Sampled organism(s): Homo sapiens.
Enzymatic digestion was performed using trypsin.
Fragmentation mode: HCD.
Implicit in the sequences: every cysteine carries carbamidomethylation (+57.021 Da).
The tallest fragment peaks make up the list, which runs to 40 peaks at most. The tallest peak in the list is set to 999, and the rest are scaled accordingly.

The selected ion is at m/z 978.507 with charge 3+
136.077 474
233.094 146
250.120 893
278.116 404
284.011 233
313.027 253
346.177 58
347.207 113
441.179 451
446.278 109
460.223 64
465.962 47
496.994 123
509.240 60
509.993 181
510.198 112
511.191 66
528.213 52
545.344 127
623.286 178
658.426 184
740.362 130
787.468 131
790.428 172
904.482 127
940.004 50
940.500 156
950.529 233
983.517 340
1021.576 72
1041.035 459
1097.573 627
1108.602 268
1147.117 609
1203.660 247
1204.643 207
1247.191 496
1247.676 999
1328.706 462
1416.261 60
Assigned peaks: 347.207 is y3 | 446.278 is y4 | 545.344 is y5 | 658.426 is y6 | 787.468 is y7 | 950.529 is y8 | 1021.576 is y9 | 1108.602 is y10 | 790.428 is y14 2+ | 904.482 is y16 2+ | 940.004 is y17 2+ | 983.517 is y18 2+ | 1041.035 is y19 2+ | 1097.573 is y20 2+ | 1147.117 is y21 2+ | 1203.660 is y22 2+ | 1247.191 is y23 2+ | 1328.706 is y24 2+ | 278.116 is b2 | 441.179 is b3 | 528.213 is b4 | 740.362 is b6 | 510.198 is b4-H2O | 511.191 is b4-NH3 | 623.286 is b5-H2O | 250.120 is a2 | 136.077 is Y immonium
Possible identities:
1) NYYSLVLDSALDRESVSAYELVVTAR [near certain]
Modified residues: none | Molecular formula: C130H205N33O44 | Theoretical neutral mass: 2932.4818 Da | Explained intensity: 75% | Residues whose order the peaks leave open: N1-Y2, L11-D12, R13-V16, T24-R26